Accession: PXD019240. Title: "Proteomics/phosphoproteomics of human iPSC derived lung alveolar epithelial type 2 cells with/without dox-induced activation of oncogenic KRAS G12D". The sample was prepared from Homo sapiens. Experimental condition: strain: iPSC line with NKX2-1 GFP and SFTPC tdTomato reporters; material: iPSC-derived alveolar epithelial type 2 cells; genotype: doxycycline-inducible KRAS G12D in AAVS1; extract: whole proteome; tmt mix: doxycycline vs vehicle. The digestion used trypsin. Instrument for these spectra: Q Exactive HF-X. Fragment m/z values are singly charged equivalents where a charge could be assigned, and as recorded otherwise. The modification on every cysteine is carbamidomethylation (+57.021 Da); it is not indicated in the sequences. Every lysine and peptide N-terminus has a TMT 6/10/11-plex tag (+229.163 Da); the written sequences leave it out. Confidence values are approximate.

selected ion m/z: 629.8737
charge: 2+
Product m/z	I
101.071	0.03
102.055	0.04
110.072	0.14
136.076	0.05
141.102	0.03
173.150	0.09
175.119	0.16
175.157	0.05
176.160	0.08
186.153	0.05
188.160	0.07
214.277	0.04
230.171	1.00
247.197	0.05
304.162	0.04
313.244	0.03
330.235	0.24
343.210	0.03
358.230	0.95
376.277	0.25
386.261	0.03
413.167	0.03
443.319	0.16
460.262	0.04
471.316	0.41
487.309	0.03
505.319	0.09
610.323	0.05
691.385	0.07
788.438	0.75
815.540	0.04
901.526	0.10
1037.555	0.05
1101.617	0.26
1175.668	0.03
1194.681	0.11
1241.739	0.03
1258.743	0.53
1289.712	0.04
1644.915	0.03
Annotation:
y1 +K 376.277
y2 +E 505.319
y4 +GE 691.385
y5 +P 788.438
y6 +I 901.526
b1 +Q 358.230
b2 +I 471.316
y2-H2O 487.309
a1 330.235
a2 443.319
precursor 1258.743
internal-PGEE 413.167
imm Q 101.071
imm E 102.055
whole tag 230.171
Interpretation: QIPGEEK (99%)
PTMs: only the fixed ones | Elemental formula: C50[13C]8H97N11[15N]2O17 | Matched intensity: 74% | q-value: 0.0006 | Taxon: Homo sapiens | Precursor neutral mass: 1257.733 Da